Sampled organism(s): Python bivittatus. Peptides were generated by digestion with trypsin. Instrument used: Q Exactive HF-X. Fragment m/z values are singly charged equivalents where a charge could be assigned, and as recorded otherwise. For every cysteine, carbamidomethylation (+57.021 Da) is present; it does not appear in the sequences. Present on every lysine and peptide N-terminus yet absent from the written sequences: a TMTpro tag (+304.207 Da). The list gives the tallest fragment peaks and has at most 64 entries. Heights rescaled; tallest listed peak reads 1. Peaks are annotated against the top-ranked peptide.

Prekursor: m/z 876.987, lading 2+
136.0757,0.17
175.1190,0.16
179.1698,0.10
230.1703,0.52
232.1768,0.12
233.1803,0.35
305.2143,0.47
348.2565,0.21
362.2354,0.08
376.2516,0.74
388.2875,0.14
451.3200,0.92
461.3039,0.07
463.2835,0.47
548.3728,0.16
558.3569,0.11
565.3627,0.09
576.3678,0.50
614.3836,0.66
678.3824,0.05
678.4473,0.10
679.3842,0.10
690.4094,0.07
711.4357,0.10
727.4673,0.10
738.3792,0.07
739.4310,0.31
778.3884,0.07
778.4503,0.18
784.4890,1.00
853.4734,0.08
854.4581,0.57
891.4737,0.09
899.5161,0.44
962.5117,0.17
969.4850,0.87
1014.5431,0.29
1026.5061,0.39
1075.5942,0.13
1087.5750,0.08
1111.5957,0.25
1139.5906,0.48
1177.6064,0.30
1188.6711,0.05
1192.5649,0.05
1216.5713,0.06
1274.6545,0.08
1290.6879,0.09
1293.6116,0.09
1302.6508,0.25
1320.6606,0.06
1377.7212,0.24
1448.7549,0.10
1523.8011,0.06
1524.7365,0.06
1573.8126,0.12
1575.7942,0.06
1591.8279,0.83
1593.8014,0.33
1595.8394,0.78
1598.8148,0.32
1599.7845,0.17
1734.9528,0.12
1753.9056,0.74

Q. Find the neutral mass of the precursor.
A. First m/z − 1.00728, then × 2: 1751.959 Da.

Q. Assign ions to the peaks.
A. Y immonium 136.0757, intact tag 305.2143, a1 348.2565, b1 376.2516, y1 451.3200, b2 463.2835, a3 548.3728, b3-H2O 558.3569, b3 576.3678, y2 614.3836, a4 711.4357, y3 727.4673, b4 739.4310, y4 784.4890, b5 854.4581, y5 899.5161, b6 969.4850, y6 1014.5431, b7 1026.5061, a8 1111.5957, b8 1139.5906, y7 1177.6064, a9 1274.6545, y8 1290.6879, b9 1302.6508, y9 1377.7212

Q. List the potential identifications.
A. ASLYDDGLYK
Conf.: confident, 99%

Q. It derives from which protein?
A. Leucine-rich repeat flightless-interacting protein 2 (LRRFIP2, A0A9F5ICL1), residues 195 to 204.

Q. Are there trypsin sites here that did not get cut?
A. None.